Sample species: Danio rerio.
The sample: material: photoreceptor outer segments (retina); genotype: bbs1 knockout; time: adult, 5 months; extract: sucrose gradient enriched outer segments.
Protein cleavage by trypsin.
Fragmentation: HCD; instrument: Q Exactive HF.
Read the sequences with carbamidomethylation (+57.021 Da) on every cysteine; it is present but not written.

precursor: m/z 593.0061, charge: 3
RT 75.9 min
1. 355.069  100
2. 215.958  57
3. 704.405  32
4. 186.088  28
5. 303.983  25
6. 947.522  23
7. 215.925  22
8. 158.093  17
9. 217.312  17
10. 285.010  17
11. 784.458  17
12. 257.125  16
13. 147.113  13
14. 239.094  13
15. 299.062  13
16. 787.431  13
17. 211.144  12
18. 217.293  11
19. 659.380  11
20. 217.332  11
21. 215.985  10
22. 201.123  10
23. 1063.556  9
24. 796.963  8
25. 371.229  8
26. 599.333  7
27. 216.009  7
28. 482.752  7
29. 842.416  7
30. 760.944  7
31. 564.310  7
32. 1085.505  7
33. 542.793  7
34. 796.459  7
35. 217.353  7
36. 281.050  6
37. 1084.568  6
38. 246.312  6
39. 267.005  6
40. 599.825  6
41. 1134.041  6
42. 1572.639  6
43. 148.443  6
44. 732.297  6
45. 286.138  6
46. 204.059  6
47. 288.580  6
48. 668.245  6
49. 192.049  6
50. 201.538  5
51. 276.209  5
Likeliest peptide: NAALPIIHYPNEVVVK 0.99
Modified residues: none
Molecular formula: C83H133N21O22
Calculated mass: 1775.9934 Da
Matched intensity: 28%
Protein match: NAD(P)H oxidoreductase RTN4IP1, mitochondrial (rtn4ip1, Q7T3C7)
Protein's organism: Danio rerio
Neutral mass: 1775.996 Da
Residues whose order the peaks leave open: N1-A2, P5-I6, P10-V15
Matched peaks: 147.113 -> y1, 784.458 -> y7, 947.522 -> y8, 1084.568 -> y9, 542.793 -> y9++, 599.333 -> y10++, 704.405 -> y12++, 760.944 -> y13++, 796.459 -> y14++, 186.088 -> b2, 257.125 -> b3, 158.093 -> a2, 796.963 -> y14++ isotope